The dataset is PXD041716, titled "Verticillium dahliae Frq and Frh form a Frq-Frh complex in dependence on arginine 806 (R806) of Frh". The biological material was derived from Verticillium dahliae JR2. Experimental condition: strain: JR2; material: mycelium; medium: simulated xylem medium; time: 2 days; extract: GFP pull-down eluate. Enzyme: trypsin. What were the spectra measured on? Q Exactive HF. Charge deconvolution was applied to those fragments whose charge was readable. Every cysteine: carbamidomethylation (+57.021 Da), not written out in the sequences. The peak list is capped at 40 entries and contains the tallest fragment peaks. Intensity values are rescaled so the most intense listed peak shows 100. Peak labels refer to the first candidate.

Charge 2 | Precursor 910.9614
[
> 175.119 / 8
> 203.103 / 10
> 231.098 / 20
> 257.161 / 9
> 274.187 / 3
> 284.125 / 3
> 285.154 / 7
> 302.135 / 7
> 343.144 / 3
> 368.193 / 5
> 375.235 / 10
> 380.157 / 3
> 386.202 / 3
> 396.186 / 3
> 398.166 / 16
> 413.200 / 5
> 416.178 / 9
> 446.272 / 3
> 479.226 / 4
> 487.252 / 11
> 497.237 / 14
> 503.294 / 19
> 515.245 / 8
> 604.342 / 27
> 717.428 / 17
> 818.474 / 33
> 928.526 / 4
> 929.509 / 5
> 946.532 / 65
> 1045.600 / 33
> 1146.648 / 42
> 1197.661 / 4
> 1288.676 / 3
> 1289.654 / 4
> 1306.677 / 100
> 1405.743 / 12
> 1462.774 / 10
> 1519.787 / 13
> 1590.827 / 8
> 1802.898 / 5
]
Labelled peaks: 1306.68 = y12; 946.53 = y9; 1146.65 = y11; 818.47 = y8; 1045.60 = y10; 604.34 = y6; 231.10 = b2; 503.29 = y5; 717.43 = y7; 398.17 = b5-H2O; 497.24 = b6-H2O; 1519.79 = y15; 1405.74 = y13; 487.25 = a6; 203.10 = a2; 1462.77 = y14; 375.24 = y3; 257.16 = y2-NH3; 416.18 = b5; 515.25 = b6; 1590.83 = y16; 175.12 = y1; 302.14 = b3; 285.15 = internal AGGV; 929.51 = y9-NH3; 1289.65 = y12-NH3; 928.53 = y9-H2O; 446.27 = y4; 274.19 = y2; 284.13 = b3-H2O; 1288.68 = y12-H2O
Sequence: TEAGGVCTVQTLTGATVR
Est. probability: 0.99
Modified residues: only the fixed ones
Calculated mass: 1819.9098 Da
Mass error: -0.9 ppm
Intensity explained: 94%
Bonds covered: 16 of 17
Neutral mass: 1819.908 Da
Residues whose order the peaks leave open: T1-E2